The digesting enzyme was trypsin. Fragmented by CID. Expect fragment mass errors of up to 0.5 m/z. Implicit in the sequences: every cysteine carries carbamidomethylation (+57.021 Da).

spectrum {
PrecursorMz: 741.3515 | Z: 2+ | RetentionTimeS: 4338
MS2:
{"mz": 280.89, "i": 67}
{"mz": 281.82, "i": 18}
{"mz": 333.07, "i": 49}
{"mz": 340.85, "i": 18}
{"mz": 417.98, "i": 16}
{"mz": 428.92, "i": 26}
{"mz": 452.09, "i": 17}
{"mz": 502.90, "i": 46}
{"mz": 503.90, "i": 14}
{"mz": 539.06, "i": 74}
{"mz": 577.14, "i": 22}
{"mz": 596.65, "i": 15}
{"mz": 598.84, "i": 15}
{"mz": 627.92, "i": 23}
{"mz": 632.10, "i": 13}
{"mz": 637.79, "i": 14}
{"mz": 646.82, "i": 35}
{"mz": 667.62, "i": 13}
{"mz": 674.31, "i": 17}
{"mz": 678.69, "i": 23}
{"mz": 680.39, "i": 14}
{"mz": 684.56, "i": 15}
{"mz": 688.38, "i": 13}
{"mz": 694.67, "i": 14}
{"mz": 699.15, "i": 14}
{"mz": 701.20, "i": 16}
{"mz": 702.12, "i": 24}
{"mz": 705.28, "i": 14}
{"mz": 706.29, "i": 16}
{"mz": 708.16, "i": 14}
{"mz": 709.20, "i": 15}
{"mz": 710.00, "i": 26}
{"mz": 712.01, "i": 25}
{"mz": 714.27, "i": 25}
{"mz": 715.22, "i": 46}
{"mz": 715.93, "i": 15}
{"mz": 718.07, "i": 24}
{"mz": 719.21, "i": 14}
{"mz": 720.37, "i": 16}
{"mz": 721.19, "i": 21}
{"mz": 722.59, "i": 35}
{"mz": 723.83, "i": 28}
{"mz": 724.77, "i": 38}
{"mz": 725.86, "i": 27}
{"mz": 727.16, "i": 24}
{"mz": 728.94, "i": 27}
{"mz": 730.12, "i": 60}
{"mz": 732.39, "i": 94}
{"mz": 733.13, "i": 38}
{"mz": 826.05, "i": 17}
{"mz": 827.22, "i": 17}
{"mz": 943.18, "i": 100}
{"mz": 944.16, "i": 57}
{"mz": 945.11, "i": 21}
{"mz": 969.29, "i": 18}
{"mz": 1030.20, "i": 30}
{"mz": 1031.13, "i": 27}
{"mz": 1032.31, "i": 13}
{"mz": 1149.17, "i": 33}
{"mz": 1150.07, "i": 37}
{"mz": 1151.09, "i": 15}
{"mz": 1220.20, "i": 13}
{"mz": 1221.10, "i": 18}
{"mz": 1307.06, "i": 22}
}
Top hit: [+42.0106]-M[+15.9949]DFSPLTDAIASR
Match probability: 99%
Close rivals: none
Theoretical neutral mass: 1480.6868 Da | Matched intensity: 34%
Interpreted peaks: 943.18 y9+; 732.39 precursor-H2O++; 539.06 b4+; 944.16 y9+ 13C; 333.07 y3+; 733.13 y7+; 646.82 y12++; 1149.17 b10+; 1030.20 y10+; 428.92 y4-NH3+; 452.09 b3+; 1220.20 b11+; 632.10 y6+